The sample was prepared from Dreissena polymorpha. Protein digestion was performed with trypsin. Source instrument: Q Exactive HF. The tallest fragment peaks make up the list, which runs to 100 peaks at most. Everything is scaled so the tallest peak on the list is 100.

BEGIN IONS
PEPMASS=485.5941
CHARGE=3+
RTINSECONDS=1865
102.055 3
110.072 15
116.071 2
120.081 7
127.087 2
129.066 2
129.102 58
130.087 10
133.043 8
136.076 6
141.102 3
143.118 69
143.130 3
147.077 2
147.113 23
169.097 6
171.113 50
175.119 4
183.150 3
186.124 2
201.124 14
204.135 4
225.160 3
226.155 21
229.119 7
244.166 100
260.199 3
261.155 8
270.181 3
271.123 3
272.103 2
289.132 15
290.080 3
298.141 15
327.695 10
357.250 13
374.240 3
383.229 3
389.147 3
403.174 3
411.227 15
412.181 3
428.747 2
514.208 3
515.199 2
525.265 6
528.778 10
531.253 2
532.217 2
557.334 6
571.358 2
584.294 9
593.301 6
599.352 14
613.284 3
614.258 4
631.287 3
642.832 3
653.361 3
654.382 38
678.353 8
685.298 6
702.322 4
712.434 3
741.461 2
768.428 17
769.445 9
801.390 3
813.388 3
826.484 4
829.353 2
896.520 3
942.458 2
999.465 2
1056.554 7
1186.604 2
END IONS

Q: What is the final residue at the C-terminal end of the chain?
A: It is lysine (K).

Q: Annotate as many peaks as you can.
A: 102.055 (immonium E), 129.102 (y1-H2O), 130.087 (y1-NH3), 133.043 (immonium C(cam)), 141.102 (int(PA-CO)), 143.118 (a2), 147.113 (y1), 169.097 (int(PA)), 171.113 (b2), 201.124 (int(VE-CO)), 226.155 (y2-H2O), 229.119 (int(VE)), 244.166 (y2), 270.181 (b3), 289.132 (int(C(cam)K)), 290.080 (int(EC(cam))), 298.141 (int(PAE)), 327.695 (y6++), 357.250 (y3), 389.147 (int(VEC(cam))), 403.174 (int(C(cam)KN)), 411.227 (int(PAEL)), 412.181 (int(NPAE)), 528.778 (y9++), 532.217 (int(EC(cam)KN)), 557.334 (y5), 584.294 (y10-H2O++), 593.301 (y10++), 642.832 (y11++), 654.382 (y6), 678.353 (y12++), 768.428 (y7), 801.390 (b7), 896.520 (y8), 1056.554 (y9)

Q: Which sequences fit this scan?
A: VAVEC(cam)KNPAELPK
Confidence in the match: 0.99

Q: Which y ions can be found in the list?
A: y1, y2, y3, y5, y6, y7, y8, y9, y10, y11 and y12.